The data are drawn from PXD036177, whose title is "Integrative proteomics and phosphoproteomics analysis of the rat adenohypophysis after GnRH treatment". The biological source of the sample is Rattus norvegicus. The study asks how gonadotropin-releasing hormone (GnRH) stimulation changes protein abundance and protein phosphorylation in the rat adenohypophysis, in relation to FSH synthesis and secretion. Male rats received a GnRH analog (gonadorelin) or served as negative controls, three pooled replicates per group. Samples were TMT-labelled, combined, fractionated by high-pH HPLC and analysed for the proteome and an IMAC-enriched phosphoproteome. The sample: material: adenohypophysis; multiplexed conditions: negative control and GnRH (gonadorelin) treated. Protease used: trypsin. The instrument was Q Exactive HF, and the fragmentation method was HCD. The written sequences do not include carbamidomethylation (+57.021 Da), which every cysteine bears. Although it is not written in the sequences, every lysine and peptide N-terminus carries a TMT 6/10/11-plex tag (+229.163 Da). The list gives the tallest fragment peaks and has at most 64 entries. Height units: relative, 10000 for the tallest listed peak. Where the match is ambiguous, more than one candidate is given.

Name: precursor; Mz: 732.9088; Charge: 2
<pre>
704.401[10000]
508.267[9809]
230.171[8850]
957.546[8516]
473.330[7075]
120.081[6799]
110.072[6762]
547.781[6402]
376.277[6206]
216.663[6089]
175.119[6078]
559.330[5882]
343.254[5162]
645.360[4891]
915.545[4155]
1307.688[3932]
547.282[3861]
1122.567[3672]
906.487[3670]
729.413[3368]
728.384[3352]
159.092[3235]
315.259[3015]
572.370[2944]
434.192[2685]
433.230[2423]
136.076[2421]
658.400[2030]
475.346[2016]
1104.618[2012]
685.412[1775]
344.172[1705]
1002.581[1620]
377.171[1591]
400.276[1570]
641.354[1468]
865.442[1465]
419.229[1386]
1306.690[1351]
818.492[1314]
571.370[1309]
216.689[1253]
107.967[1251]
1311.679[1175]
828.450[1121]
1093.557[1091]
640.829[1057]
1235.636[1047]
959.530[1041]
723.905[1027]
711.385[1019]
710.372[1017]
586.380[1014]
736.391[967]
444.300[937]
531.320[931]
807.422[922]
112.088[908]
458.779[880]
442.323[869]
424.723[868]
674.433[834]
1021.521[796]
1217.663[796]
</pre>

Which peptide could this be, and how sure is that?
ITDVALDFWR (confident, 99%)

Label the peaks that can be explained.
Imm-R-NH3 at 112.088 | Imm-F at 120.081 | Imm-W at 159.092 | y1+ at 175.119 | tag ion at 230.171 | a1+ at 315.259 | b1+ at 343.254 | y2-NH3+ at 344.172 | b2+ at 444.300 | y3+ at 508.267 | b3+ at 559.330 | b4+ at 658.400 | prec-H2O++ at 723.905 | y5+ at 736.391 | y6+ at 807.422 | y7+ at 906.487 | b7+ at 957.546 | y8+ at 1021.521 | b8+ at 1104.618 | y9+ at 1122.567
Another precursor seems to contribute: TYFSHIDVSPGSAQVK (3+, m/z 732.07): y1+ at 376.277 | y2+ at 475.346 | b3+ at 641.354 | b4+ at 728.384 | y6+ at 818.492 | b5+ at 865.442 | y7+ at 915.545 | y8+ at 1002.581 | b7+ at 1093.557